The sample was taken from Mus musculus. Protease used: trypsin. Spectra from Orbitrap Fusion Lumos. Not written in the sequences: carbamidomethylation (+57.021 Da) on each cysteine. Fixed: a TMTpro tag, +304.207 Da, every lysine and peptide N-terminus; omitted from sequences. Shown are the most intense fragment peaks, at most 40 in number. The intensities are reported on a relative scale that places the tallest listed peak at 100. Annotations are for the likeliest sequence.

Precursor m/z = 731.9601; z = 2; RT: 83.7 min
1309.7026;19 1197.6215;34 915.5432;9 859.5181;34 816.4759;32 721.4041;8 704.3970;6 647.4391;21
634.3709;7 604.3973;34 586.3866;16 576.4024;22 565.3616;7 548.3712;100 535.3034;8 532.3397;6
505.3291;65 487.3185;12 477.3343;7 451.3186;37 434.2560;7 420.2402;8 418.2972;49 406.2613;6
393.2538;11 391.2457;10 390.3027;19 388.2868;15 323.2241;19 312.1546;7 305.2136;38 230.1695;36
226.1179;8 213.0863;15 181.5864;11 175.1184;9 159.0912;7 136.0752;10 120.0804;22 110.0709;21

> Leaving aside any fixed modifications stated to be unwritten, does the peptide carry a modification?
Nope.

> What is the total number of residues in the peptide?
The peptide is 8 residues long.

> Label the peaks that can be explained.
451.3186 y1 +K
548.3712 y2 +P
647.4391 y3 +V
859.5181 y5 +PD
418.2972 b1 +L
505.3291 b2 +S
604.3973 b3 +V
816.4759 b5 +PD
915.5432 b6 +V
487.3185 b2-H2O
586.3866 b3-H2O
390.3027 a1
477.3343 a2
576.4024 a3
213.0863 internal PD
312.1546 internal VPD
305.2136 whole tag

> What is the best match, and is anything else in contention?
LSVPDVPK
Certainty: very strong, 99%

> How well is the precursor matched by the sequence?
The calculated m/z comes out at 731.9599, for an error of +0.3 ppm.